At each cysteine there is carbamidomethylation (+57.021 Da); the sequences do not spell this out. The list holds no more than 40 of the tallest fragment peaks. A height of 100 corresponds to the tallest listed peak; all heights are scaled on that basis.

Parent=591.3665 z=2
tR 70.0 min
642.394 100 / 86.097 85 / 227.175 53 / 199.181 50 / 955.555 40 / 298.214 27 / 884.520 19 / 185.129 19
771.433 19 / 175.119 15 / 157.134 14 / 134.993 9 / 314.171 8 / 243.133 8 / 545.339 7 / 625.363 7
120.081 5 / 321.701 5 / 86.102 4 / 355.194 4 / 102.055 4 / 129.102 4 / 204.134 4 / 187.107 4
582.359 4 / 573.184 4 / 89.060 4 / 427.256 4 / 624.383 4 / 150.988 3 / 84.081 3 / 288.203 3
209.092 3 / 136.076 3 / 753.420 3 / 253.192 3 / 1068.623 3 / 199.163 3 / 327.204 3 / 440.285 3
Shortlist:
1. LLALEPGSLLR (0.99)
Mods: none
Molecular formula: C54H96N14O15
Intensity explained: 88%
Observed mass: 1180.718 Da
Stretches of unproven order: G7-L9
Identified fragments: 86.097 immonium L/I, 102.055 immonium E, 157.134 internal LA-CO, 175.119 y1, 185.129 internal LA, 199.181 a2, 227.175 b2, 243.133 internal LE, 288.203 y2, 298.214 b3, 314.171 internal ALE, 321.701 y6²⁺, 427.256 internal LALE, 545.339 y5, 582.359 p-H2O²⁺, 624.383 y6-H2O, 625.363 y6-NH3, 642.394 y6, 753.420 y7-H2O, 771.433 y7, 884.520 y8, 955.555 y9

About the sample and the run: enzyme=trypsin. Precursors were fragmented using HCD; instrument: Q Exactive.